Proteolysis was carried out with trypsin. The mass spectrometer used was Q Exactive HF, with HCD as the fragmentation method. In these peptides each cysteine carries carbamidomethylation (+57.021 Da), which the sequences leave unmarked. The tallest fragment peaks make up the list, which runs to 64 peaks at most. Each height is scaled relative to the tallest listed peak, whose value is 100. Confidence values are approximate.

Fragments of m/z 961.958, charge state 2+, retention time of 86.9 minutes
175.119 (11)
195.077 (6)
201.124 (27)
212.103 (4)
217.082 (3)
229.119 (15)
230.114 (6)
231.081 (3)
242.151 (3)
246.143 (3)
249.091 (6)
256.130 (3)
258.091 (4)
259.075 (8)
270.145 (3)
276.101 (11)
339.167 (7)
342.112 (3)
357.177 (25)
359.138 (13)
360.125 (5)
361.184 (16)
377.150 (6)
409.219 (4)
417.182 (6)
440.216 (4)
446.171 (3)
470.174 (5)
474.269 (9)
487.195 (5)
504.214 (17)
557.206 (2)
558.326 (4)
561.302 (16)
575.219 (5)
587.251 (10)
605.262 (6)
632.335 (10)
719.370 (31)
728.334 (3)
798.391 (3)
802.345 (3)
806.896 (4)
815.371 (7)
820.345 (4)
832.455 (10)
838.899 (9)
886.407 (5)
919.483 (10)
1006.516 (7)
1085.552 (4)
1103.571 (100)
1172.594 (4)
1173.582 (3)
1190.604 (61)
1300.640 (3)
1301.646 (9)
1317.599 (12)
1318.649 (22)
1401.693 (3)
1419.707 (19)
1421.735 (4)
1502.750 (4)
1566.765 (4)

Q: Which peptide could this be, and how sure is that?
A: DIQM(+15.99)TQSPSSLSASLGER [very high, 99%]

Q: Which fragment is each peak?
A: 175.119: y1 | 201.124: a2 | 212.103: int. TQ-H2O | 229.119: b2 | 230.114: int. TQ | 231.081: int. M(+15.99)T-H2O | 242.151: int. IQ | 249.091: int. M(+15.99)T | 276.101: int. QM(+15.99) | 339.167: b3-H2O | 357.177: b3 | 359.138: int. QM(+15.99)T-H2O | 361.184: y3 | 377.150: int. QM(+15.99)T | 440.216: b4-CH4SO | 474.269: y4 | 504.214: b4 | 561.302: y5 | 587.251: b5-H2O | 605.262: b5 | 632.335: y6 | 719.370: y7 | 802.345: b7-H2O | 820.345: b7 | 832.455: y8 | 838.899: y16-H2O++ | 919.483: y9 | 1006.516: y10 | 1085.552: y11-H2O | 1103.571: y11 | 1172.594: y12-H2O | 1173.582: y12-NH3 | 1190.604: y12 | 1301.646: y13-NH3 | 1401.693: y14-H2O | 1419.707: y14 | 1502.750: y15-CH4SO

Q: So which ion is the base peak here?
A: m/z 1103.571 is identified as y11, representing the last 11 residues (PSSLSASLGER), charge 1+.

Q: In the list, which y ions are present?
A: y1, y3, y4, y5, y6, y7, y8, y9, y10, y11, y12 and y14.